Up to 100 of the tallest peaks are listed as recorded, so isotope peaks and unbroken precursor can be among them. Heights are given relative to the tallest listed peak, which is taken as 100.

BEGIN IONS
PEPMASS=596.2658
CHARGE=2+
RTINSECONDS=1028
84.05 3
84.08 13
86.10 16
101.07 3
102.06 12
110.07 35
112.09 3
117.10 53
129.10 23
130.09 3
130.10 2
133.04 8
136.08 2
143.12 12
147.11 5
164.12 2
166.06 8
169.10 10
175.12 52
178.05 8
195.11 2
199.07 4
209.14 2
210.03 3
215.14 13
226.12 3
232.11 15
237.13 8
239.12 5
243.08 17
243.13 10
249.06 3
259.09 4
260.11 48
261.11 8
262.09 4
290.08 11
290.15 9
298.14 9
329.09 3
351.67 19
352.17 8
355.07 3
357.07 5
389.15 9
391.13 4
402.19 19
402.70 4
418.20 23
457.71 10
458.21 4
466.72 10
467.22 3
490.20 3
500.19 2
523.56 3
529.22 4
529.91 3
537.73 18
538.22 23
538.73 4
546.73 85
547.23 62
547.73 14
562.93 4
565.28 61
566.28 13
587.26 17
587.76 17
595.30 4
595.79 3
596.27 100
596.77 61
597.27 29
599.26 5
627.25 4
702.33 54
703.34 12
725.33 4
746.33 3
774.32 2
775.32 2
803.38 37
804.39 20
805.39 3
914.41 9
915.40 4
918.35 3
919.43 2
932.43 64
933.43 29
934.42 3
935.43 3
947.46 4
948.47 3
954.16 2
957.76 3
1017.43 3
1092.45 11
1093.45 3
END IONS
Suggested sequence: VC[Carbamidomethyl]ETHFQDR
Confidence in the match: very strong
PTMs: carbamidomethylation on C2
Share of listed intensity explained: 79%
Bonds covered: 8 of 8
Organism: Homo sapiens
Neutral mass: 1190.517 Da
Fragment matches: 84.05 E-H2O immonium, 101.07 Q immonium, 102.06 E immonium, 110.07 H immonium, 112.09 R-NH3 immonium, 133.04 C(cam) immonium, 175.12 y1+, 232.11 a2+, 239.12 int. TH, 260.11 b2+, 261.11 b2+ iso1, 262.09 int. C[Carbamidomethyl]E-CO, 290.08 int. C[Carbamidomethyl]E, 290.15 y2+, 351.67 y5++, 352.17 y5++ iso1, 389.15 b3+, 391.13 int. C[Carbamidomethyl]ET, 402.19 y6++, 402.70 y6++ iso1, 418.20 y3+, 457.71 y7-H2O++, 458.21 y7-H2O++ iso1, 466.72 y7++, 467.22 y7++ iso1, 490.20 b4+, 537.73 y8-H2O++, 538.22 y8-NH3++, 538.73 y8-NH3++ iso1, 546.73 y8++, 547.23 y8++ iso1, 547.73 y8++ iso2, 565.28 y4+, 566.28 y4+ iso1, 587.26 p-H2O++, 587.76 p-H2O++ iso1, 596.27 p++, 596.77 p++ iso1, 597.27 p++ iso2, 599.26 a5+, 627.25 b5+, 702.33 y5+, 703.34 y5+ iso1, 746.33 a6+, 774.32 b6+, 775.32 b6+ iso1, 803.38 y6+, 804.39 y6+ iso1, 805.39 y6+ iso2, 914.41 y7-H2O+, 915.40 y7-NH3+, 932.43 y7+, 933.43 y7+ iso1, 934.42 y7+ iso2, 935.43 y7+ iso3, 1017.43 b8+, 1092.45 y8+

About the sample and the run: Species: Homo sapiens. Recorded for this sample: treatment: SP1 motif DNA; method: label-free; reduction/alkylation: DTT and iodoacetamide. Cleaved with trypsin. The fragmentation method was HCD.